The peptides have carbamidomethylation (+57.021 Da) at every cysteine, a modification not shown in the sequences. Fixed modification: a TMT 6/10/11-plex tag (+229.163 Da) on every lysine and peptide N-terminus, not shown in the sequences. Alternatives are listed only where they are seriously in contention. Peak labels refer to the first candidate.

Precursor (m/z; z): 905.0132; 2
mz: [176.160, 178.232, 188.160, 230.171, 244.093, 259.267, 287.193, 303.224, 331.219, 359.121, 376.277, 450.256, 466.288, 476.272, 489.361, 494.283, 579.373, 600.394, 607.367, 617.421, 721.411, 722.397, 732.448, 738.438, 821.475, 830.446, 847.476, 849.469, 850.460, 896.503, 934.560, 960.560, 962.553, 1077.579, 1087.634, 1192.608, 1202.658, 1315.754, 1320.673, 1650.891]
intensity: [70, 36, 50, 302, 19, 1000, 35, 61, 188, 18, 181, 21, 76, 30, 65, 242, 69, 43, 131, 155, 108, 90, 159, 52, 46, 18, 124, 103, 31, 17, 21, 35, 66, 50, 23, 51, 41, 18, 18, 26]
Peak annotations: 376.28 -> y1+ | 489.36 -> y2+ | 617.42 -> y3+ | 732.45 -> y4+ | 847.48 -> y5+ | 960.56 -> y6+ | 1202.66 -> y8+ | 1315.75 -> y9+ | 331.22 -> b1+ | 494.28 -> b2+ | 607.37 -> b3+ | 721.41 -> b4+ | 849.47 -> b5+ | 962.55 -> b6+ | 1077.58 -> b7+ | 1192.61 -> b8+ | 1320.67 -> b9+ | 600.39 -> y3-NH3+ | 830.45 -> y5-NH3+ | 476.27 -> b2-H2O+ | 303.22 -> a1+ | 466.29 -> a2+ | 579.37 -> a3+ | 821.48 -> a5+ | 934.56 -> a6+ | 896.50 -> precursor-NH3++ | 244.09 -> internal-DQ | 359.12 -> internal-N(+0.98)DQ | 230.17 -> cleaved tag
Peptide: TYINQLN(+0.98)DQIK (99%)
Modified residues: deamidation on N7
Formula: C75[13C]8H135N17[15N]2O25
Taxon: Bacillus subtilis

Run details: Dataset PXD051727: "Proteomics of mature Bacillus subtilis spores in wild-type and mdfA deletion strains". The material is from Bacillus subtilis PY79. Recorded for this sample: strain: PY79; material: mature spores; extract: high pH reversed-phase peptide fraction; fraction: 3. Protein cleavage by trypsin. Instrument | Orbitrap Fusion.